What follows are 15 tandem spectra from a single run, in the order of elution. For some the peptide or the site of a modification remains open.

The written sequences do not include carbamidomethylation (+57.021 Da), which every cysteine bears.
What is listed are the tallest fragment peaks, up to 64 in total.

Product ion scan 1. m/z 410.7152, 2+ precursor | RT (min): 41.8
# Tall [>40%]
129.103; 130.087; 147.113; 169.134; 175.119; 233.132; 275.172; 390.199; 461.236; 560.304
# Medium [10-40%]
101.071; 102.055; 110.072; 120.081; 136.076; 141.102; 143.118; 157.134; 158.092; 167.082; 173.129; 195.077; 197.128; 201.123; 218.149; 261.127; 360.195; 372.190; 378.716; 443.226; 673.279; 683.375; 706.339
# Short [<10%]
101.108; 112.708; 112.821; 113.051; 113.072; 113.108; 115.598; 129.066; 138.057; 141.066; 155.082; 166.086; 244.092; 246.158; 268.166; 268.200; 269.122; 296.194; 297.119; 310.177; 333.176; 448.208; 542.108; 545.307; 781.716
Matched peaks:
m/z 147.113: y_1
m/z 333.176: y_3
m/z 448.208: y_4
m/z 129.103: y_1-H2O
m/z 130.087: y_1-NH3
m/z 101.108: a_1
Match: KLMDADK (0.35)

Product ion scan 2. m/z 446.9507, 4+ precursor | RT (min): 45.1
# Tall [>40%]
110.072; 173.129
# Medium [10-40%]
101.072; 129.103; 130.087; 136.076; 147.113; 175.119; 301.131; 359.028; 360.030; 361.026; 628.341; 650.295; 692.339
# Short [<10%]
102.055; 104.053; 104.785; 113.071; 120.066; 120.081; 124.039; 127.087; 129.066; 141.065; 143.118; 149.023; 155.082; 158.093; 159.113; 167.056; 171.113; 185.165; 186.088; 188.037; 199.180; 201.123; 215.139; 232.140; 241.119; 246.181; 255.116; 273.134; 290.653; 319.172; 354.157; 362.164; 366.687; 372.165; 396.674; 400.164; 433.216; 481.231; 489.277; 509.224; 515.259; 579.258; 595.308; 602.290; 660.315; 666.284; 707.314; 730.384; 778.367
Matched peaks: -
Match: unassigned

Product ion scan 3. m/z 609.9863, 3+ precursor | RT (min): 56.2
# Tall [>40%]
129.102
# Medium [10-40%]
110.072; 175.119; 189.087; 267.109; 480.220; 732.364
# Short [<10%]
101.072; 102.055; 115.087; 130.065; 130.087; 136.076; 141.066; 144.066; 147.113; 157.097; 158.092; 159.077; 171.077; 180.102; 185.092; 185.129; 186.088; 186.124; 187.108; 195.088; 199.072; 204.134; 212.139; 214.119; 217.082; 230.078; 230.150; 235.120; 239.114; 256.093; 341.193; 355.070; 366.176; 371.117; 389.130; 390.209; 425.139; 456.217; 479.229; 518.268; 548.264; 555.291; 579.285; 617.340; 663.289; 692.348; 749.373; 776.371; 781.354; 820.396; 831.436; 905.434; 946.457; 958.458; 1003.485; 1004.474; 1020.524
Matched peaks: -
Match: not identified
Some peaks fit a peptide that may have been co-isolated: DTGDVDVQGSAR (2+), giving y_1 175.119, b_2 217.082, b_4 389.130, y_4 390.209, y_5 518.268, y_6 617.340, y_7 732.364, y_8 831.436, y_9 946.457, y_10 1003.485

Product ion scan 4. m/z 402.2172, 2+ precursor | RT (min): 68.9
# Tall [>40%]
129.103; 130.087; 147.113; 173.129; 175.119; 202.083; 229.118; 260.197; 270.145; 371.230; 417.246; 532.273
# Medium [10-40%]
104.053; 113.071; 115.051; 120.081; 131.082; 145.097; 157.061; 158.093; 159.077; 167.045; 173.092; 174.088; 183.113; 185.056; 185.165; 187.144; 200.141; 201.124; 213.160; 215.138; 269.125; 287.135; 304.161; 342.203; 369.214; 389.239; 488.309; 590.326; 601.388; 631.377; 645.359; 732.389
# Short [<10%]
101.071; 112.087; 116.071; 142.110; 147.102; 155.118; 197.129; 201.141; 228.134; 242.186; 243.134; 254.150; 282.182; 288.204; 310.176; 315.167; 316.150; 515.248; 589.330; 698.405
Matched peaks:
m/z 175.119: y_1
m/z 304.161: y_2
m/z 417.246: y_3
m/z 532.273: y_4
m/z 645.359: y_5
m/z 732.389: y_6
m/z 159.077: b_2
m/z 158.093: y_1-NH3
m/z 287.135: y_2-NH3
m/z 515.248: y_4-NH3
m/z 254.150: b_3-H2O
m/z 131.082: a_2
m/z 316.150: SLD internal
m/z 342.203: LDL internal
m/z 112.087: imm. R-NH3
Match: ASLDLER (0.98)
Order taken from the database: none
Probable second peptide in the scan: SNIVEIK (2+), giving y_1 147.113, b_2 202.083, y_2 260.197, b_3 315.167, y_3 389.239, y_4 488.309, y_5 601.388

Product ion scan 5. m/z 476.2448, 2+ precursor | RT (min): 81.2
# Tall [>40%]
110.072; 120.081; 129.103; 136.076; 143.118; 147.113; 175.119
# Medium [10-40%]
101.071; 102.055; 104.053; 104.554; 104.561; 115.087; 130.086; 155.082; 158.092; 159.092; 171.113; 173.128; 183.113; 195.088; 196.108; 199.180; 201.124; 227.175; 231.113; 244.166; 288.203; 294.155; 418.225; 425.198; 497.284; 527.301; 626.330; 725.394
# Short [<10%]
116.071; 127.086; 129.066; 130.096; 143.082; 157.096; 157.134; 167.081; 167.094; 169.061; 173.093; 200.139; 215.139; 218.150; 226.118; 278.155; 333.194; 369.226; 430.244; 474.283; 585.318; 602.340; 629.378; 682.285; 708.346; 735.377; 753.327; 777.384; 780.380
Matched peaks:
m/z 147.113: y_1
m/z 333.194: y_2
m/z 430.244: y_3
m/z 527.301: y_4
m/z 195.088: b_2
m/z 294.155: b_3
m/z 425.198: b_4
m/z 129.103: y_1-H2O
m/z 130.086: y_1-NH3
m/z 167.094: a_2
m/z 104.053: imm. M
m/z 110.072: imm. H
m/z 159.092: imm. W
Match: HGVMPPWK (0.90)
Order taken from the database: H1-G2
Probable second peptide in the scan: ILVEQPPR (2+), giving y_1 175.119, b_2 227.175, y_3 369.226, y_4 497.284, y_5 626.330, y_6 725.394

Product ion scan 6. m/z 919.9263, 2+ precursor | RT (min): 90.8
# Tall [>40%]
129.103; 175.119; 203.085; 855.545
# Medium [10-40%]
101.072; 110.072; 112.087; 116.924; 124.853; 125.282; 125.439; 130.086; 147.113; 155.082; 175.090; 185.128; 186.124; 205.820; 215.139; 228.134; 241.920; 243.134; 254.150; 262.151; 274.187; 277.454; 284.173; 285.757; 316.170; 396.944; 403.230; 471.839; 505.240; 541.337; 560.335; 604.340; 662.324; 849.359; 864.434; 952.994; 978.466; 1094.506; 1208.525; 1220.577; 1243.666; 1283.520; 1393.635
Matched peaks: -
Match: no confident match

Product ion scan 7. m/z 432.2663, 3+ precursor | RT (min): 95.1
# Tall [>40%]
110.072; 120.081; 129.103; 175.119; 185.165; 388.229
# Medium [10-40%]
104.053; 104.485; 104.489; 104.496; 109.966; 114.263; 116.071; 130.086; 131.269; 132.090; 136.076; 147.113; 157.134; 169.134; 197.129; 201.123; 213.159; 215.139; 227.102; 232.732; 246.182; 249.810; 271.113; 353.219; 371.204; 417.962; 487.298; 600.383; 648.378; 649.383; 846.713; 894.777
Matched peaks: -
Match: unidentified

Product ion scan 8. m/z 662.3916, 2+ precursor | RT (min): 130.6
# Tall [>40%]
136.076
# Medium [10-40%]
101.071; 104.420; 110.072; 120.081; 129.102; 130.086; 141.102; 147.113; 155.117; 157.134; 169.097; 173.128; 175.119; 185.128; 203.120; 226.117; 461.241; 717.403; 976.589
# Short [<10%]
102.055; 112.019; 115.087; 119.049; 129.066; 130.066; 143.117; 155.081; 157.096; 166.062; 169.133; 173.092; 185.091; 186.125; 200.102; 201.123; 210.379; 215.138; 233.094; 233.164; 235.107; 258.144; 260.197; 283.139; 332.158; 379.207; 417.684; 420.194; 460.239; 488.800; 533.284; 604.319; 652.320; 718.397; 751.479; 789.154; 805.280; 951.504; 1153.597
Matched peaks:
m/z 147.113: y_1
m/z 260.197: y_2
m/z 751.479: y_7
m/z 976.589: y_9
m/z 488.800: y_9++
m/z 185.128: b_2
m/z 951.504: b_9
m/z 129.102: y_1-H2O
m/z 130.086: y_1-NH3
m/z 157.134: a_2
m/z 283.139: PQG internal
m/z 379.207: GHLA internal
m/z 533.284: PQGHL internal
m/z 604.319: PQGHLA internal
m/z 101.071: imm. Q
m/z 110.072: imm. H
m/z 136.076: imm. Y
Match: ALYPQGHLAILK (0.90)
Order taken from the database: A1-L2, P4-Q5, G6-A9

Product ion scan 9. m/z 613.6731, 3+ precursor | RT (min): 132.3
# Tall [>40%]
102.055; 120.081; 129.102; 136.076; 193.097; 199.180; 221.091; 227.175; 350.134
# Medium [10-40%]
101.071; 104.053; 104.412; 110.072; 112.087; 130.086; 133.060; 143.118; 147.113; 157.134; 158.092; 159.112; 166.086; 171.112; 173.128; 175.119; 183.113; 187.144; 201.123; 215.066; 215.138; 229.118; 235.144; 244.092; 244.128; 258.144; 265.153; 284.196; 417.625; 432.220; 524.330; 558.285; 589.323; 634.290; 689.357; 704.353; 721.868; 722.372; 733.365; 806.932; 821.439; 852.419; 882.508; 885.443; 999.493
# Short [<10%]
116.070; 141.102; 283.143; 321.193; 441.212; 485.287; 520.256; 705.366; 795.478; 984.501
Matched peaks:
m/z 175.119: y_1
m/z 485.287: y_5
m/z 321.193: y_6++
m/z 721.868: y_14++
m/z 806.932: y_16++
m/z 227.175: b_2
m/z 284.196: b_3
m/z 158.092: y_1-NH3
m/z 199.180: a_2
m/z 101.071: imm. Q
m/z 102.055: imm. E
m/z 112.087: imm. R-NH3
m/z 722.372: y_14++ 13C
Match: LLGLSTEAVQADRPAAAR (0.85)
Order taken from the database: S5-D12, P14-A17

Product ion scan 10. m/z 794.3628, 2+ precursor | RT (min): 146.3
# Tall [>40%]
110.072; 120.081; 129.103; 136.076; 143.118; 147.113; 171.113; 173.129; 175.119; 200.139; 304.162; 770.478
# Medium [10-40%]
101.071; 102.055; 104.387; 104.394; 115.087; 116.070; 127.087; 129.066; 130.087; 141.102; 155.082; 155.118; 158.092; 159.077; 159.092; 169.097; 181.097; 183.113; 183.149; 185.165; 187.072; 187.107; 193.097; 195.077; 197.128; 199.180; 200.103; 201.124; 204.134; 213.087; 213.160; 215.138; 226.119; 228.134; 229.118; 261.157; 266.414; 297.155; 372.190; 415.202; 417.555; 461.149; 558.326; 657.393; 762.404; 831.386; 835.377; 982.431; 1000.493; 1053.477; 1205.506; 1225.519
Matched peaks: -
Match: no reliable match

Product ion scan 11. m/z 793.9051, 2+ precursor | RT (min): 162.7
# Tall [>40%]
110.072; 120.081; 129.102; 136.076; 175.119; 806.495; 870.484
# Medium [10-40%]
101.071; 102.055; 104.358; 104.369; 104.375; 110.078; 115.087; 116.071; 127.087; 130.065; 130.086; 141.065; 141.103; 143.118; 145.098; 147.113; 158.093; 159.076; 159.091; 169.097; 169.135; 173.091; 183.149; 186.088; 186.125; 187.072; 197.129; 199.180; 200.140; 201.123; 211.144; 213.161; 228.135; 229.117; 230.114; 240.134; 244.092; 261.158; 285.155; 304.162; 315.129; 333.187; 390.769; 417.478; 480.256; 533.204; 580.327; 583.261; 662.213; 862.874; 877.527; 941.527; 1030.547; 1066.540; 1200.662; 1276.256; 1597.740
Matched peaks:
m/z 175.119: y_1
m/z 870.484: y_8
m/z 941.527: y_9
m/z 244.092: b_2
m/z 315.129: b_3
m/z 533.204: b_5
m/z 158.093: y_1-NH3
m/z 877.527: y_9-CH4SO
m/z 101.071: imm. Q
Match: DQAM(ox)ALAPALAPM(ox)VR (0.30); DQAM(ox)ALAPAIAPM(ox)VR (0.30)
The I/L forms fit the peaks equally well.

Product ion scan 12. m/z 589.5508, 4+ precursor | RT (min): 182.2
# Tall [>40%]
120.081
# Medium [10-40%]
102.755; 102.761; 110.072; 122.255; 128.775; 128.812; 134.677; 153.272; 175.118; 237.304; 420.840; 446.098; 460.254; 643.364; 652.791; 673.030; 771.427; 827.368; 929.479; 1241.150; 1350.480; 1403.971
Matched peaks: -
Match: unidentified

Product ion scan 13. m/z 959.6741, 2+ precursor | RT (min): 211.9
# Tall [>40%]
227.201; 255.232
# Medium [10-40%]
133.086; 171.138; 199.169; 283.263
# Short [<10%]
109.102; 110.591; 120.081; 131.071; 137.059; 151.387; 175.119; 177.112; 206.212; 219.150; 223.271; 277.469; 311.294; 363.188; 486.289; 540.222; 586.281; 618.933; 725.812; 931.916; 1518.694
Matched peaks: -
Match: no peptide assigned

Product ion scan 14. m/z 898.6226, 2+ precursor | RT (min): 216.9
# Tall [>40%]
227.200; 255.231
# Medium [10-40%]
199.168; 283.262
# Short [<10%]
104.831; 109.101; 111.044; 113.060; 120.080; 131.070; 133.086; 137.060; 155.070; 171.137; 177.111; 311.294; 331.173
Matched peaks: -
Match: unidentified

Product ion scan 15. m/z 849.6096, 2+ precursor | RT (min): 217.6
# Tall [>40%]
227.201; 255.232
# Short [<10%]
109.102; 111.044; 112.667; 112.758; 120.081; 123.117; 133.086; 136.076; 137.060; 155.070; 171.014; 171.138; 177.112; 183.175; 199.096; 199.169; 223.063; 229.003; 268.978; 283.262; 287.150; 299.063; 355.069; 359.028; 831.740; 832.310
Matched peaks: -
Match: unassigned

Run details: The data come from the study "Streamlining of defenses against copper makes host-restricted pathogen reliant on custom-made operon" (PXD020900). Taxonomy: Bordetella bronchiseptica. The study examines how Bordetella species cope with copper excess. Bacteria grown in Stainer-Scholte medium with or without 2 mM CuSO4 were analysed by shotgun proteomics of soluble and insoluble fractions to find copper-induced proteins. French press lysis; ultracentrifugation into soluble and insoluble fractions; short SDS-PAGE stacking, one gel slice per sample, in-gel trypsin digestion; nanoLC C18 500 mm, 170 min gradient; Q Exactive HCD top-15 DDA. Conditions of this sample: material: cells; medium: Stainer-Scholte medium. Protease: trypsin. Acquisition instrument: Q Exactive.